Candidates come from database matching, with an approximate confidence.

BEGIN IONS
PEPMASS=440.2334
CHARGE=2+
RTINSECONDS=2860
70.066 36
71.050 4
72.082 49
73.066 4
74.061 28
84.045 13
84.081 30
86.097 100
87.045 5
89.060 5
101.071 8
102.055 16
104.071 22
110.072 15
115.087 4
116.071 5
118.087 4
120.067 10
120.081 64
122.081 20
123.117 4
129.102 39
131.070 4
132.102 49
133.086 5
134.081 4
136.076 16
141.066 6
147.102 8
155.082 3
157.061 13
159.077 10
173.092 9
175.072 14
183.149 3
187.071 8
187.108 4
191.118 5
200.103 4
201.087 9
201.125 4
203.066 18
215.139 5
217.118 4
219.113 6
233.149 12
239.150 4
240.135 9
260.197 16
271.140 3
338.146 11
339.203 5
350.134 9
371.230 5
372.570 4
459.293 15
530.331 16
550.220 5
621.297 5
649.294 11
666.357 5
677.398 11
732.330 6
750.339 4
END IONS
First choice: SDFAAQKL (very strong, 99%)
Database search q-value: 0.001
Source protein: Fanconi anemia group B protein (FANCB, Q8NB91)
Position in protein: 849-856
Taxon: Homo sapiens
Precursor neutral mass: 878.452 Da
Fragment assignments: imm Q-17 (84.045), imm K-17 (84.081), imm L/I (86.097), imm Q (101.071), imm F (120.081), y1 (132.102), a2 (175.072), b2 (203.066), y2 (260.197), int AAQ (271.140), y6^2 (339.203), b3 (350.134), y3-17 (371.230), y4 (459.293), y5 (530.331), y6 (677.398)

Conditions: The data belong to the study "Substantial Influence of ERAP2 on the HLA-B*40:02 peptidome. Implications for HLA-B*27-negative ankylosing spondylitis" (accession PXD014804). Sample: Homo sapiens. Sample details: strain: HMy2.C1R transfected with HLA-B*40:02; material: B lymphoblastoid cells; extract: HLA class I-bound peptides (W6/32 immunoaffinity, acid elution). The workflow contained no protease digestion step. The instrument was Q Exactive, and the fragmentation method was HCD.